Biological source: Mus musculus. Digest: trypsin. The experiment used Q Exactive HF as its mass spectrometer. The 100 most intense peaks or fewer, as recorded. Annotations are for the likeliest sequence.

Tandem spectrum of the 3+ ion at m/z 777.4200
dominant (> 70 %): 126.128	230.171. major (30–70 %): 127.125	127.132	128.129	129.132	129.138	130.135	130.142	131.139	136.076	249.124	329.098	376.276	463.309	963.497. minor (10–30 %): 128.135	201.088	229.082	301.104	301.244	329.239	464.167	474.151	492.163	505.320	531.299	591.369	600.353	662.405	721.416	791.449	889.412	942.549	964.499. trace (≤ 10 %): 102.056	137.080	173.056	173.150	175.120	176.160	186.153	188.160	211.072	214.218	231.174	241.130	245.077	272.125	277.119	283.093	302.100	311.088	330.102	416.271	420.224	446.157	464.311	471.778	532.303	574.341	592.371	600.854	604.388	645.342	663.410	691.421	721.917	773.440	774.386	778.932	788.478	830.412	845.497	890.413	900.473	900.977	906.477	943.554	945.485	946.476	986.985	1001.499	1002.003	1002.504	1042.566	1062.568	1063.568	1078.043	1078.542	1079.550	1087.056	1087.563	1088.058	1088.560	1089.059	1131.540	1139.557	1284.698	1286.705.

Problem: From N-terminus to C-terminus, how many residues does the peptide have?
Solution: Its length is 17 residues.

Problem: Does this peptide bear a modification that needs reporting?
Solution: Yes, namely a TMT 6/10/11-plex tag on the N-terminus and a TMT 6/10/11-plex tag on K17.

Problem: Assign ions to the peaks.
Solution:
376.276: y1+
505.320: y2+
604.388: y3+
691.421: y4+
788.478: y5+
845.497: y6+
942.549: y7+
471.778: y7++
600.353: y9++
721.416: y11++
900.473: y14++
1001.499: y16++
329.239: b1+
416.271: b2+
531.299: b3+
645.342: b4+
774.386: b5+
889.412: b6+
1131.540: b8+
301.244: a1+
474.151: int DNED
102.056: immonium E
230.171: cleaved tag
126.128: tag reporter
127.125: tag reporter
127.132: tag reporter
128.129: tag reporter
128.135: tag reporter
129.132: tag reporter
129.138: tag reporter
130.135: tag reporter
130.142: tag reporter
131.139: tag reporter
231.174: cleaved tag M+1
532.303: b3+ M+1
600.854: y9++ M+1
721.917: y11++ M+1
890.413: b6+ M+1
900.977: y14++ M+1
943.554: y7+ M+1
1002.003: y16++ M+1
1002.504: y16++ M+2

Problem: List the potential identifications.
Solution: [+229.1629]-VSDNEDLETRPGPSVEK[+229.1629]
Confidence: 99%